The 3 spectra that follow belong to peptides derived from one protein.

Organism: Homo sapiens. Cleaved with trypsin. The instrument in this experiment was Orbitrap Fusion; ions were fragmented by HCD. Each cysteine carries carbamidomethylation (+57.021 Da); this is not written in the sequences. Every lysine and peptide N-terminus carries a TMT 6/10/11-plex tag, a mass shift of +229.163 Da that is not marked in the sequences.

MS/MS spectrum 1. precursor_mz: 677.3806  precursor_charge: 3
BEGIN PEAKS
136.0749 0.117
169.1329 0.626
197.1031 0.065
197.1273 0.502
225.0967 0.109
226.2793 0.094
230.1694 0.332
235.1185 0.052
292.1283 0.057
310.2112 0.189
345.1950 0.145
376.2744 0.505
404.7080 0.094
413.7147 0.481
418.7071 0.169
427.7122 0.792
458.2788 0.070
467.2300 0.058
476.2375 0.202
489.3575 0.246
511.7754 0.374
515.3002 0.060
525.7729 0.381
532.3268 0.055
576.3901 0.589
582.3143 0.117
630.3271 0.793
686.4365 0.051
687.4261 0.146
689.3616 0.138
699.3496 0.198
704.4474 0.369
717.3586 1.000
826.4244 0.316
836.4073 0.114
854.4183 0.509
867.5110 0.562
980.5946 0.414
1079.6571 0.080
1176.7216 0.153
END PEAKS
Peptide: DLGDSHPVLYQSLK [99%]
Fragment matches: 136.0749 immonium Y, 169.1329 internal-PV-CO, 197.1031 internal-SH-CO, 197.1273 internal-PV, 225.0967 internal-SH, 230.1694 whole tag, 235.1185 internal-HP, 292.1283 internal-YQ, 310.2112 internal-PVL, 345.1950 b1, 376.2744 y1, 418.7071 b6-H2O^2+, 427.7122 b6^2+, 458.2788 b2, 467.2300 b7-H2O^2+, 476.2375 b7^2+, 489.3575 y2, 515.3002 b3, 525.7729 b8^2+, 576.3901 y3, 582.3143 b9^2+, 630.3271 b4, 686.4365 y4-H2O, 687.4261 y4-NH3, 689.3616 a5, 699.3496 b5-H2O, 704.4474 y4, 717.3586 b5, 826.4244 a6, 836.4073 b6-H2O, 854.4183 b6, 867.5110 y5, 980.5946 y6, 1079.6571 y7, 1176.7216 y8

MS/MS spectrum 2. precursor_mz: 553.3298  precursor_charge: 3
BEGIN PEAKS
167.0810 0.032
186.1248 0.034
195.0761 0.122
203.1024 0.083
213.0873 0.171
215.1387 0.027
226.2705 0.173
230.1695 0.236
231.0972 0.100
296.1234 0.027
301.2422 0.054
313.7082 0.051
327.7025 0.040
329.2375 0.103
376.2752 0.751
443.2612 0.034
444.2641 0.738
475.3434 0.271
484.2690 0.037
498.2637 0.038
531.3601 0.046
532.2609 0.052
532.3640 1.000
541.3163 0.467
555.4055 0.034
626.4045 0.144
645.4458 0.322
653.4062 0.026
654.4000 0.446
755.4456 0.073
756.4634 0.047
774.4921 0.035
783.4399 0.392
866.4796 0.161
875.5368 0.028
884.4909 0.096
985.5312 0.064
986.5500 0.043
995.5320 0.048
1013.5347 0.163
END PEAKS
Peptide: VDPLETELGVK [99%]
Fragment matches: 203.1024 internal-ET-CO, 213.0873 internal-DP, 230.1695 whole tag, 231.0972 internal-ET, 301.2422 a1, 329.2375 b1, 376.2752 y1, 444.2641 b2, 475.3434 y2, 532.3640 y3, 541.3163 b3, 626.4045 a4, 645.4458 y4, 654.4000 b4, 755.4456 a5, 774.4921 y5, 783.4399 b5, 866.4796 b6-H2O, 875.5368 y6, 884.4909 b6, 985.5312 a7, 1013.5347 b7

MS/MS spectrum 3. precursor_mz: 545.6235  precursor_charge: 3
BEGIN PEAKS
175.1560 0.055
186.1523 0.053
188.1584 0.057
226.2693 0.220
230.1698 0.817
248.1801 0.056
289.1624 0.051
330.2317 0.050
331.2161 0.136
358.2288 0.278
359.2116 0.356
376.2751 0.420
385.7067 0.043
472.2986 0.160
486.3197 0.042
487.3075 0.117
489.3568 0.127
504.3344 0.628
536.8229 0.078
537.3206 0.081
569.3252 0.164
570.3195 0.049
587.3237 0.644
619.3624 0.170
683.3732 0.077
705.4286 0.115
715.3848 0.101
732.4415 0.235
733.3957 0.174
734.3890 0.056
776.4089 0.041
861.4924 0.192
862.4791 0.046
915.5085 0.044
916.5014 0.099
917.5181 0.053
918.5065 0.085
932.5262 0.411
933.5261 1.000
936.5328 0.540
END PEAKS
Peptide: GAPNNSCSEIK [99%]
Fragment matches: 230.1698 whole tag, 330.2317 a2, 358.2288 b2, 376.2751 y1, 489.3568 y2, 569.3252 b4, 683.3732 b5, 705.4286 y4

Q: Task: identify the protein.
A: Ubiquitin-protein ligase E3A (UBE3A, Q05086).

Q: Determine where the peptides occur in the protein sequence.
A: GAPNNSCSEIK (102-112), VDPLETELGVK (425-435), DLGDSHPVLYQSLK (650-663).

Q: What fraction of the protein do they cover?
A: 36 of 875 residues, which is 4%.